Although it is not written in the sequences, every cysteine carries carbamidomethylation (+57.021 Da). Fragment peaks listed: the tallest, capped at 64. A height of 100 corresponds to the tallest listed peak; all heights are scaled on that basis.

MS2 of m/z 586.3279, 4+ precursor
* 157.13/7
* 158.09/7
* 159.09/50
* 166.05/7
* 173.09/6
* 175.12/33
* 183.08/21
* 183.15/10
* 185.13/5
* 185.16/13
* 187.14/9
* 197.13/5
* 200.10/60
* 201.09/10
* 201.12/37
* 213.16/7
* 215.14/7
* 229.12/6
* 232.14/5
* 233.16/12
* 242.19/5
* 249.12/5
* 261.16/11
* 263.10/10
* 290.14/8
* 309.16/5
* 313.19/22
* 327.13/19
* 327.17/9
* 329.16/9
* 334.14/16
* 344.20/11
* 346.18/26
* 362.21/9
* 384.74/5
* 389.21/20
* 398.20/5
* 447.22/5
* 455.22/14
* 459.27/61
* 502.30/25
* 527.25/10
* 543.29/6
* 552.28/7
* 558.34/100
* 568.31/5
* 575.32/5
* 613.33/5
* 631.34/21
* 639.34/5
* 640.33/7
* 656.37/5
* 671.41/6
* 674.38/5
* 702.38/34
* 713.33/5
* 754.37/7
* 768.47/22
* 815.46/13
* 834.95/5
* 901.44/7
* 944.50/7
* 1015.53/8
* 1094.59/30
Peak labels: 175.12 -> y1+ +R | 232.14 -> y2+ +G | 346.18 -> y3+ +N | 459.27 -> y4+ +L | 558.34 -> y5+ +V | 671.41 -> y6+ +I | 768.47 -> y7+ +P | 384.74 -> y7++ | 1094.59 -> y10+ +PND | 834.95 -> y15++ | 200.10 -> b2+ +AQ | 313.19 -> b3+ +L | 674.38 -> b6+ +FTI | 158.09 -> y1-NH3+ | 329.16 -> y3-NH3+ | 183.08 -> b2-NH3+ | 543.29 -> b5-H2O+ | 656.37 -> b6-H2O+ | 157.13 -> internal-AL-CO | 185.13 -> internal-AL | 185.16 -> internal-IV-CO | 187.14 -> internal-TI-CO | 197.13 -> internal-TI-H2O | 213.16 -> internal-IV | 215.14 -> internal-TI | 233.16 -> internal-LF-CO | 242.19 -> internal-LK | 249.12 -> internal-FT | 261.16 -> internal-LF | 263.10 -> internal-FD | 327.13 -> internal-PND | 334.14 -> internal-FDA | 344.20 -> internal-LFT-H2O | 362.21 -> internal-LFT | 447.22 -> internal-IFDA | 455.22 -> internal-KPND
Top candidate: AQLFTIFDALKPNDPIVLNGR
Estimated probability: 99%
Elemental formula: C108H172N28O30
Calculated mass: 2341.2794 Da
Cleavages seen: 11 of 20
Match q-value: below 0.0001
Species: Ruegeria pomeroyi
Neutral mass: 2341.282 Da
Order not shown by the fragments: A1-Q2, F4-I6, F7-K11, P12-D14

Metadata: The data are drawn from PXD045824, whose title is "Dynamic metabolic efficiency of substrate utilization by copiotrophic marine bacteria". Species listed for the study: Alteromonas macleodii and Ruegeria pomeroyi DSS-3. The sample: strain: DSS-3; material: cells; medium: glucose + acetate. The protease here was trypsin. The mass spectrometer used for acquisition was Orbitrap Fusion.